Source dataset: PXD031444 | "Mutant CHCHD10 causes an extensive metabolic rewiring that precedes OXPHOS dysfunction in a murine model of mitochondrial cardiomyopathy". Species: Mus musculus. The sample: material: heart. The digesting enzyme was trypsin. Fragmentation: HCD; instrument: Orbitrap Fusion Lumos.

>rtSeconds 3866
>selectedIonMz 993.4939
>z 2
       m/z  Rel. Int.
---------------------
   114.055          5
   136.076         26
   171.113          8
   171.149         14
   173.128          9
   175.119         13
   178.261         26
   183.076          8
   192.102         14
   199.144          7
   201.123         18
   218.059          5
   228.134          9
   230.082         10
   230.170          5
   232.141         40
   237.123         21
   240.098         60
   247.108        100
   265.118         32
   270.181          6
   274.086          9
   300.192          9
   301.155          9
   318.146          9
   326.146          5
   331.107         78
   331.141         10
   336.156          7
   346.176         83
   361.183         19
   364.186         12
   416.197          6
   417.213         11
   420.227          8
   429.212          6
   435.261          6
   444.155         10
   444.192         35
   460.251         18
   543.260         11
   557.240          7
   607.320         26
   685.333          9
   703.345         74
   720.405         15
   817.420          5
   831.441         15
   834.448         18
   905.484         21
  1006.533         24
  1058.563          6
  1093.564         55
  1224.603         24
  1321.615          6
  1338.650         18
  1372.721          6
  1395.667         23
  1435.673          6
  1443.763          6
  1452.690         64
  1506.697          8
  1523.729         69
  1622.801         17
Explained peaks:
y(1)	175.119
y(2)	232.141
y(3)	361.183
y(4)	460.251
y(5)	607.320
y(6)	720.405
y(7)	834.448
y(8)	905.484
y(9)	1006.533
y(10)	1093.564
y(11)	1224.603
y(12)	1338.650
y(13)	1395.667
y(14)	1452.690
y(15)	1523.729
y(16)	1622.801
b(2)	265.118
b(3)	364.186
y(7)-NH3	817.420
y(12)-NH3	1321.615
y(14)-NH3	1435.673
y(15)-NH3	1506.697
b(2)-H2O	247.108
b(3)-H2O	346.176
a(2)	237.123
int. VA	171.113
int. VV-CO	171.149
int. TV-CO	173.128
int. VV	199.144
int. TV	201.123
int. NL	228.134
int. VVA	270.181
int. TVV	300.192
imm. Y	136.076
Likeliest peptide: YTVVAGGNMSTANLFVEGR
ID confidence: 99%
Alternative assignments: none close
Elemental formula: C86H136N24O28S | Error: +2.8 ppm | Backbone bonds with an ion: 17 of 18 | From protein: Titin (Ttn, A2ASS6) | Residues: 3133-3151 | Protein's organism: Mus musculus